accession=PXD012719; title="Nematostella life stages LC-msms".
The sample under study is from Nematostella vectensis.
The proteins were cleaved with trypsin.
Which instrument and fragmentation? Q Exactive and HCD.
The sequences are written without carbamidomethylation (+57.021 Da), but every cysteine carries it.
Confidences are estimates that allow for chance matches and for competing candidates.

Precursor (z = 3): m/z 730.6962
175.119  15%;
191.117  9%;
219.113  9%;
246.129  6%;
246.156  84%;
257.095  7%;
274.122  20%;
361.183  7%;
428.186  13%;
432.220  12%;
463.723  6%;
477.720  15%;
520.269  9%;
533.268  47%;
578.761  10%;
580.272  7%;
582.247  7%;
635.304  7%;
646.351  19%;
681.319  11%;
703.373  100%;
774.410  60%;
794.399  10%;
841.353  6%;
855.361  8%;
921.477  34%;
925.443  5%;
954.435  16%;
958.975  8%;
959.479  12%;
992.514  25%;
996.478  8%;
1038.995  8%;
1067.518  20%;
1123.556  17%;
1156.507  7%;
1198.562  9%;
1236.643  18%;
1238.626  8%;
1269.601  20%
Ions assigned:
175.119  y1 +R
246.156  y2 +A
361.183  y3 +D
432.220  y4 +A
533.268  y5 +T
646.351  y6 +L
703.373  y7 +G
774.410  y8 +A
921.477  y9 +F
992.514  y10 +A
1123.556  y11 +M
1236.643  y12 +L
794.399  y15++ +DHV
958.975  y18++ +TLD
1038.995  y19++ +C
274.122  b2 +IC
855.361  b7
428.186  b7++
954.435  b8 +V
477.720  b8++
1067.518  b9 +L
1198.562  b10 +M
1269.601  b11 +A
635.304  b11++
246.129  a2
191.117  AF-CO internal
219.113  AF internal
959.479  y18++ iso1
Ranking:
#1 ICTLDDHVLMAFAGLTADAR 0.99
Calculated monoisotopic mass: 2189.0609 Da; Mass error: +2.7 ppm; Matched intensity: 87%; Bond coverage: 16 of 19; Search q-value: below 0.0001; Protein: Proteasome subunit alpha type (NEMVEDRAFT_v1g179894, A7RMQ8); Organism: Nematostella vectensis; Neutral mass: 2189.067 Da